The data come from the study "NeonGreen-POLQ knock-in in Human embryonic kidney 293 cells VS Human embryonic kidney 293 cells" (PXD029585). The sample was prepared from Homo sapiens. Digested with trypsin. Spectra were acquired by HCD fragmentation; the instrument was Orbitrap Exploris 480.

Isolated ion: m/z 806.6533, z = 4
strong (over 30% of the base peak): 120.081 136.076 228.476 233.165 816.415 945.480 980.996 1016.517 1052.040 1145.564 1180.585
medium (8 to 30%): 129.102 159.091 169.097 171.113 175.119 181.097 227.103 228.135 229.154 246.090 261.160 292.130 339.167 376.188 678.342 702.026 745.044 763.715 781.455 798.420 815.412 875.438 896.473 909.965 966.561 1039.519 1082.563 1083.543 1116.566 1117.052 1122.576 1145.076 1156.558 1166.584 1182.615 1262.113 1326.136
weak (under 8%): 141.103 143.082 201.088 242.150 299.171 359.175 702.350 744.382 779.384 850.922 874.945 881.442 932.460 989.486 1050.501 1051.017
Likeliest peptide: FLDVALLQEHSAQHSAAAAAAEGAYQVAACLP
Reliability: very likely, 90%
Alternative assignments: none
Mods: none | Precursor error: +2.3 ppm | Cleavages seen: 13 of 31 | Protein match: Zinc finger protein 319 (ZNF319, Q9P2F9) | Position in protein: 551-582 | Neutral mass: 3222.584 Da | Order not shown by the fragments: F1-L2, V4-A17, V27-C30, L31-P32
Annotated peaks: y2 at 229.154, b2 at 261.160, b3 at 376.188, b17++ at 909.965, b18++ at 945.480, b19++ at 980.996, b20++ at 1016.517, b21++ at 1052.040, b22++ at 1116.566, b23++ at 1145.076, b23+++ at 763.715, b24++ at 1180.585, b25++ at 1262.113, b26++ at 1326.136, a2 at 233.165, internal-AA at 143.082, internal-VA at 171.113, internal-AE at 201.088, internal-QV at 228.135, internal-LQ at 242.150, internal-AAC at 246.090, internal-YQ at 292.130, internal-QVA at 299.171, internal-AACL at 359.175, immonium F at 120.081, immonium Y at 136.076